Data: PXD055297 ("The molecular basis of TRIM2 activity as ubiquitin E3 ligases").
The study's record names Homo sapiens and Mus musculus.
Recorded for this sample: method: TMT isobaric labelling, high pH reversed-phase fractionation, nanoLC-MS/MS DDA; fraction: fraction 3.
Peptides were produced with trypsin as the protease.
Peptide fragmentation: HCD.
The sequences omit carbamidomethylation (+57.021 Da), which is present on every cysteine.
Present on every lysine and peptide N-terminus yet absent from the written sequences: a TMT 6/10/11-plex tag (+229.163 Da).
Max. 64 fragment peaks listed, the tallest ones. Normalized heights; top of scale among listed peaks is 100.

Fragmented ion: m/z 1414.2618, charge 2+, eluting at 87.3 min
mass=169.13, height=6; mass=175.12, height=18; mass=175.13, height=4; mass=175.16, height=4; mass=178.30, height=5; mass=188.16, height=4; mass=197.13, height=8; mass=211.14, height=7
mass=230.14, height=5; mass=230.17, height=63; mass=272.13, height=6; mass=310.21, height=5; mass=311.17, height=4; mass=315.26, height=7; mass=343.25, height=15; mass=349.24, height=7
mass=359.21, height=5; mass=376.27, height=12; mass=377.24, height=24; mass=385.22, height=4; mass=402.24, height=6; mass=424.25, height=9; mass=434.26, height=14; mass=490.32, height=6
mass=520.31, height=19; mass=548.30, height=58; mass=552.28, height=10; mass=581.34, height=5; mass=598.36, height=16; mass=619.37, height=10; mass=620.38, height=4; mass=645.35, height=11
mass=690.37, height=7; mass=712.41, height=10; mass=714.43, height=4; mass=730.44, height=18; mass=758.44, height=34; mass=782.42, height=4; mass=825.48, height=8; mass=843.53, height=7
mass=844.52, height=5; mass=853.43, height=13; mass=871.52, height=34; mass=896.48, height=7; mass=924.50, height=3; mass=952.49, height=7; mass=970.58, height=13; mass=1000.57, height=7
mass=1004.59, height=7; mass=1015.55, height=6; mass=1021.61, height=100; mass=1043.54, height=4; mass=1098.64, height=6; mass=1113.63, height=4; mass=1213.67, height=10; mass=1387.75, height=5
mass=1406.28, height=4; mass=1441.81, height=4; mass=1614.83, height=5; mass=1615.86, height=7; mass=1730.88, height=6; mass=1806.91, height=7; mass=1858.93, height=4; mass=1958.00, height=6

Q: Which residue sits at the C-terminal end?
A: Arginine, R.

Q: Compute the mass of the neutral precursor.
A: The m/z less the proton mass (1.00728), all multiplied by 2, is 2826.509 Da.

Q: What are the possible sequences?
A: FGNPLLVQDVESYDPVLNPVLNR
ID confidence: 0.99

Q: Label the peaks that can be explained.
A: 169.13 -> internal-PV-CO | 175.12 -> y1 | 197.13 -> internal-PV | 211.14 -> internal-PL | 230.17 -> tag ion | 272.13 -> y2-NH3 | 310.21 -> internal-PVL | 311.17 -> internal-NPV | 349.24 -> a1 | 377.24 -> b1 | 385.22 -> y3-NH3 | 402.24 -> y3 | 424.25 -> internal-PVLN | 434.26 -> b2 | 520.31 -> a3 | 548.30 -> b3 | 581.34 -> y5-NH3 | 598.36 -> y5 | 620.38 -> internal-PVLNPV | 645.35 -> b4 | 712.41 -> y6 | 730.44 -> a5 | 758.44 -> b5 | 843.53 -> a6 | 871.52 -> b6 | 970.58 -> b7 | 1004.59 -> y9-NH3 | 1021.61 -> y9 | 1098.64 -> b8 | 1213.67 -> b9 | 1441.81 -> b11 | 1614.83 -> y14 | 1806.91 -> b14

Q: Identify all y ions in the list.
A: y1, y3, y5, y6, y9 and y14.

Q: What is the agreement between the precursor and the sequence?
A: A theoretical m/z of 1414.2632 puts the error at -1.0 ppm.

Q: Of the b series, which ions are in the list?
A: b1, b2, b3, b4, b5, b6, b7, b8, b9, b11 and b14.